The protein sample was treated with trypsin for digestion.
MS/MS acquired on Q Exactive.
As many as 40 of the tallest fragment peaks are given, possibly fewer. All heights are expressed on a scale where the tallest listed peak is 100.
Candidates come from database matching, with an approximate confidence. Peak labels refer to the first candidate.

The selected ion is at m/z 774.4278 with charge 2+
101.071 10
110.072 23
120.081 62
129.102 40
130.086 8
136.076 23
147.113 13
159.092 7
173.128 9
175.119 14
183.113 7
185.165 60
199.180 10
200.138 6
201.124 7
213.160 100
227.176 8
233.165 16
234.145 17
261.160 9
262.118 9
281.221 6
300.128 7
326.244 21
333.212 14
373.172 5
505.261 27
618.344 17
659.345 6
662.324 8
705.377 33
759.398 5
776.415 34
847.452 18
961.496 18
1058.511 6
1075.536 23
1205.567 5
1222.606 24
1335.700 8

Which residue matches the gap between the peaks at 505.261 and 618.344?
The gap equals 113.083 and corresponds to leucine or isoleucine (L/I), which has a residue mass of 113.084.

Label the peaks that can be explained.
120.08 -> immonium F; 129.10 -> y1-H2O; 130.09 -> y1-NH3; 147.11 -> y1; 173.13 -> int(SL-CO); 183.11 -> int(SL-H2O); 185.17 -> a2; 199.18 -> int(LL-CO); 201.12 -> int(SL); 213.16 -> b2; 227.18 -> int(LL); 233.17 -> int(LF-CO); 234.15 -> y2; 261.16 -> int(LF); 262.12 -> int(FN); 300.13 -> int(NNA); 326.24 -> b3; 333.21 -> y3; 373.17 -> int(SLGD); 505.26 -> y5; 618.34 -> y6; 659.35 -> y13-H2O++; 705.38 -> y7; 776.42 -> y8; 847.45 -> y9; 961.50 -> y10; 1058.51 -> y11-NH3; 1075.54 -> y11; 1222.61 -> y12; 1335.70 -> y13

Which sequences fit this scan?
VLLFNNAASLGDVSK
Assignment confidence: 99%

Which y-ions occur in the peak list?
y1, y2, y3, y5, y6, y7, y8, y9, y10, y11, y12 and y13.

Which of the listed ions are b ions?
b2 and b3.

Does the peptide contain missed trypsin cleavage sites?
It has none.

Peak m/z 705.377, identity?
You are looking at y7 at m/z 705.377, which corresponds to the last 7 residues (SLGDVSK), charge 1+.